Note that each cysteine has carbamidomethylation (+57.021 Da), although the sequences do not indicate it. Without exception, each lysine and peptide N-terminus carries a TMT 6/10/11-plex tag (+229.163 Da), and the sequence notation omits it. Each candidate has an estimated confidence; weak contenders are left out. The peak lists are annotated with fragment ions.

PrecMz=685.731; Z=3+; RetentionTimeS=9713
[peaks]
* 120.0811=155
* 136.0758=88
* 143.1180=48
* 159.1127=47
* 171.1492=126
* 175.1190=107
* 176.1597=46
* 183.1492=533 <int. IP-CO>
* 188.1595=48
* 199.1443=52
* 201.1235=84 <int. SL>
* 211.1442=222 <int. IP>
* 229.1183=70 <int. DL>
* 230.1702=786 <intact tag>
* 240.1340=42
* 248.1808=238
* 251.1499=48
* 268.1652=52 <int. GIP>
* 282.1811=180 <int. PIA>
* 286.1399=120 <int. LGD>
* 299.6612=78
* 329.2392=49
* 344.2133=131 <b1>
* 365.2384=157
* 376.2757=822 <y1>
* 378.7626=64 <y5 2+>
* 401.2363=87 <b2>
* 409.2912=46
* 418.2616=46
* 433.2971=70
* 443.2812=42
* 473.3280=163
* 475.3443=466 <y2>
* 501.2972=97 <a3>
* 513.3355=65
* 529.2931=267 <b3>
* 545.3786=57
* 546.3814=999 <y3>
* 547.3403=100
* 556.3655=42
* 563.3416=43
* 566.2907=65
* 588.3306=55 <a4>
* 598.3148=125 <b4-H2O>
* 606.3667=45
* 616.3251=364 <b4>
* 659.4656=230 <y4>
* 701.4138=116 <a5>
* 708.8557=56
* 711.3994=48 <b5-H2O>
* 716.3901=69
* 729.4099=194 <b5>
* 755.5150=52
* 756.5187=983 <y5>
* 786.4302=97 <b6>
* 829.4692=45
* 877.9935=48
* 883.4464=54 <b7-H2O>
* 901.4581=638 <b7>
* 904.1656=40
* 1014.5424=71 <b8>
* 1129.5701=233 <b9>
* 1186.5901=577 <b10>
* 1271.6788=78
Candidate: NGQSLGDLDGIPIAVK, confident
Modifications: only the fixed ones | Elemental formula: C85[13C]8H157N21[15N]2O28 | Theoretical neutral mass: 2054.1777 Da | Cleavages seen: 15 of 15 | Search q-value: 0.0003 | Source protein: Glutamyl-tRNA(Gln) amidotransferase subunit A, mitochondrial (QRSL1, Q9H0R6) | Residues: 61-76 | Order taken from the database: none

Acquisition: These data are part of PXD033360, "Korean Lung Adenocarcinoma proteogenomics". The material is from Homo sapiens. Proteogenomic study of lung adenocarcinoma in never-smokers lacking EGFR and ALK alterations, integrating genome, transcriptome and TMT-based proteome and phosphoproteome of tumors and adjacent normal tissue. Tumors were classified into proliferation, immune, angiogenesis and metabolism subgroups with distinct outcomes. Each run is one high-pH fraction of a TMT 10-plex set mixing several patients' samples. Recorded for this sample: material: lung tissue; clinical group: never-smoker lung adenocarcinoma without EGFR or ALK alteration; extract: tryptic peptides, high-pH reversed-phase fraction, global proteome; fraction: 19. The proteins underwent trypsin digestion. Instrument: Q Exactive, HCD.